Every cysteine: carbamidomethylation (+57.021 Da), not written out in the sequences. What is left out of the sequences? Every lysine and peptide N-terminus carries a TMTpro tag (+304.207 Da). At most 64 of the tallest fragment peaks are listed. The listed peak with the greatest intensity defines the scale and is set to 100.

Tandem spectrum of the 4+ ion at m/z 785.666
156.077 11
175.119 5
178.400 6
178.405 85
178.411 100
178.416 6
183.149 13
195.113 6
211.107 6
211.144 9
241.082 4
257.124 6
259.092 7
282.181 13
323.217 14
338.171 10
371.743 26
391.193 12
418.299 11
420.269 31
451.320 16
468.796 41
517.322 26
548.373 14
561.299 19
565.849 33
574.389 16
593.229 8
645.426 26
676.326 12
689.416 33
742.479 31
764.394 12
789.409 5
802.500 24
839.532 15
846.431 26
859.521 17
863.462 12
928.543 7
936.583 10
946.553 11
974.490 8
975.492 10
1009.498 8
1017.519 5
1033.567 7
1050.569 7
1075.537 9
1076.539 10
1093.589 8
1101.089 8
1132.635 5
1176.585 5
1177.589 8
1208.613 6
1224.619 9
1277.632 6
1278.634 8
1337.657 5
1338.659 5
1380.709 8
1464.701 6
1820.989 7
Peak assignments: y1 (451.320), y2 (548.373), y3 (645.426), y3++ (323.217), y4 (742.479), y4++ (371.743), y5 (839.532), y5++ (420.269), y6 (936.583), y6++ (468.796), y7++ (517.322), y8++ (565.849), b1 (418.299), b3 (574.389), b4 (689.416), b5 (802.500), b6 (859.521), b7 (946.553), b8 (1093.589), b9 (1208.613), b10 (1337.657), b7-H2O (928.543), internal PP (195.113), internal EE-H2O (241.082), internal EE (259.092), b10 13C (1338.659)
Assignment: LGVDLGSM(ox)DEEEEIATPPPPPPPK
Posterior probability: 99%
PTMs: oxidation on M8; Calculated mass: 3138.6292 Da; Explained intensity: 47%; Bond coverage: 17 of 23; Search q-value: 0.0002; Protein: Stress-induced-phosphoprotein 1 (STIP1, P31948); Taxon: Homo sapiens; Termini: one end was not made by the enzyme; Residues the ladder does not order: G2-V3, E11-T16

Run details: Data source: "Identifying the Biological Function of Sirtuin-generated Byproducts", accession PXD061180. The specimen is from Homo sapiens. Conditions of this sample: strain: HCT116; material: cell lysate; extract: soluble fraction after 48-58 °C heat gradient; multiplexed treatments: water control, O-acetyl-ADP-ribose, ADP-ribose, nicotinamide, NAD, AMP (1 mM each). Protein digestion was performed with trypsin. The measurements used Orbitrap Fusion Lumos as the mass spectrometer and HCD for fragmentation.